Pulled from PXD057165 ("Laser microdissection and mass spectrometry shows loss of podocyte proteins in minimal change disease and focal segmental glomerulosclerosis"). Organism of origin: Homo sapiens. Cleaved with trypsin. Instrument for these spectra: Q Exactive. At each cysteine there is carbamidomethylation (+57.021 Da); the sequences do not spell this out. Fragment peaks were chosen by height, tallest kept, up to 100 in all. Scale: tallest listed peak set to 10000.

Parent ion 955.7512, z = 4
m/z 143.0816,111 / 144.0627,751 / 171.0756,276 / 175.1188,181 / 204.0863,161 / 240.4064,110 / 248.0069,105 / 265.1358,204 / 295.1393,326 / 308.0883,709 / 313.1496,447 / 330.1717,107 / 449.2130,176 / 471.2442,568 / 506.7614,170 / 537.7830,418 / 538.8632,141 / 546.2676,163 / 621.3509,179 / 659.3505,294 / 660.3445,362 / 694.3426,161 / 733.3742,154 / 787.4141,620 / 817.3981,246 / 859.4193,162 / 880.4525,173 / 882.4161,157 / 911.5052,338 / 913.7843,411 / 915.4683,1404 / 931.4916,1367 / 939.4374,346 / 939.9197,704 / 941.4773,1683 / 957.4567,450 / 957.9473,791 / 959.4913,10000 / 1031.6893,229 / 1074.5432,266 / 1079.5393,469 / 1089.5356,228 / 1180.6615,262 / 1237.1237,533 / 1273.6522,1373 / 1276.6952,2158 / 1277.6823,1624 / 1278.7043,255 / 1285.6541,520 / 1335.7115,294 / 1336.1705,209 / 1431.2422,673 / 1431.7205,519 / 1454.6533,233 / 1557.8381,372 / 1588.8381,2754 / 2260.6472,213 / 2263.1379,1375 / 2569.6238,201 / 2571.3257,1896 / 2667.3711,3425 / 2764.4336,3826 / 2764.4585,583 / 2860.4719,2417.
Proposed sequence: RYEPIQATPPPPPLPSQYAQPSQPVTSASLHIHSK 90%
PTMs: none
Monoisotopic mass: 3818.9744 Da
Backbone bonds with an ion: 13 of 34
Protein's organism: Homo sapiens
Neutral mass: 3818.976 Da
Identified fragments: 959.4913: b8+ | 2764.4336: y26+ | 2667.3711: y25+ | 1588.8381: y15+ | 1276.6952: y12+ | 941.4773: b8-H2O+ | 2263.1379: y21+ | 931.4916: a8+ | 1431.2422: y27++ | 787.4141: b6+ | 471.2442: b8-H2O++ | 1237.1237: y23++ | 1285.6541: y24++ | 313.1496: int. PSQ | 1557.8381: b14+ | 295.1393: int. PSQ-H2O | 659.3505: b5+ | 1074.5432: y20-H2O++ | 621.3509: y5+ | 449.2130: b3+ | 546.2676: b4+